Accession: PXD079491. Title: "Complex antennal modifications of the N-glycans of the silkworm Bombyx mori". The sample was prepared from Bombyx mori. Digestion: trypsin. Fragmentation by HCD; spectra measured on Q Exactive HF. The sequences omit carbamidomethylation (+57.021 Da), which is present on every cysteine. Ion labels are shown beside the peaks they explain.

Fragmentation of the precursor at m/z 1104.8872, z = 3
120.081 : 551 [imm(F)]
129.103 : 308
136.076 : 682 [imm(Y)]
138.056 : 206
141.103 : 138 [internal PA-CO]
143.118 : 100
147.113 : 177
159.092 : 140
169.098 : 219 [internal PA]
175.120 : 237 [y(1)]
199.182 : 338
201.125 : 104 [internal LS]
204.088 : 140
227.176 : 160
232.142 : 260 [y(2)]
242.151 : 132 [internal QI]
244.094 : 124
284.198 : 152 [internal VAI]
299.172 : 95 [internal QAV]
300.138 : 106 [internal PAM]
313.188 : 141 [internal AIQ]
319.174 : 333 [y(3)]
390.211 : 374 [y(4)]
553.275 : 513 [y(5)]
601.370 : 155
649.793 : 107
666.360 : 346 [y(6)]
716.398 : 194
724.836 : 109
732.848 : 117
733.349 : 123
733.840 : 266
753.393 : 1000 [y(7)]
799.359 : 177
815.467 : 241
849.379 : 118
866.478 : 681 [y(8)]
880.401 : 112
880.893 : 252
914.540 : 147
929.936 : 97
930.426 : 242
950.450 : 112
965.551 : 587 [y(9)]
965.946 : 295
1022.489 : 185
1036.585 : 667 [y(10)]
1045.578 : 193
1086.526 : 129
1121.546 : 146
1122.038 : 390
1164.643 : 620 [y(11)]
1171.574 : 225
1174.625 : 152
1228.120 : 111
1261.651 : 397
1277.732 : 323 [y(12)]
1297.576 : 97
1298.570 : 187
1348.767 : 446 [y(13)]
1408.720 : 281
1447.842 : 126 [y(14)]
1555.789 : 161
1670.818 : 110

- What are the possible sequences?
  MTQIMFETFNCPAMYVAIQAVLSLYASGR
Assignment confidence: 99%

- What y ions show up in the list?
  y1, y2, y3, y4, y5, y6, y7, y8, y9, y10, y11, y12, y13 and y14.